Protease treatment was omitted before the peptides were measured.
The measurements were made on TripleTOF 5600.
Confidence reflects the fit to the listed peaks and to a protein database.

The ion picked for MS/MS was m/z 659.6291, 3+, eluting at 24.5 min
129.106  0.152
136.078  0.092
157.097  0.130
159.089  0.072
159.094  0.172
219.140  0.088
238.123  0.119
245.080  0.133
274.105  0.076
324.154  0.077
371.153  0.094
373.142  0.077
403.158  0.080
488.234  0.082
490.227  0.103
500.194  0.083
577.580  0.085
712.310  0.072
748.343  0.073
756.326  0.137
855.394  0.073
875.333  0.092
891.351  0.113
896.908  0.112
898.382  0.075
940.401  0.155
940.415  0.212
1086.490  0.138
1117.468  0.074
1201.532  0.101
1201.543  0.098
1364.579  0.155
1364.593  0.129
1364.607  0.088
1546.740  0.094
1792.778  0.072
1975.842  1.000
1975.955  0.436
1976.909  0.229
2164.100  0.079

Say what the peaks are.
immonium Y (136.078), a_2 (157.097), immonium W (159.094), b_3-H2O (238.123), int SAD (274.105), b_4 (371.153), y_4 (490.227), b_5 (500.194), y_6 (756.326), y_7 (855.394), b_8 (891.351), y_15++ (896.908), y_16++ (940.415), y_9 (1086.490), y_10 (1201.532), y_11 (1364.593), y_15 (1792.778)

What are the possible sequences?
PSADEIYDCKVEHWGLD (99%)

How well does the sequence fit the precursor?
The deviation from the calculated m/z of 659.6280 is +1.7 ppm.

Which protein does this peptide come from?
HLA class II histocompatibility antigen, DQ alpha 2 chain (HLA-DQA2, P01906), residues 181 to 197.

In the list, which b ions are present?
b4, b5 and b8.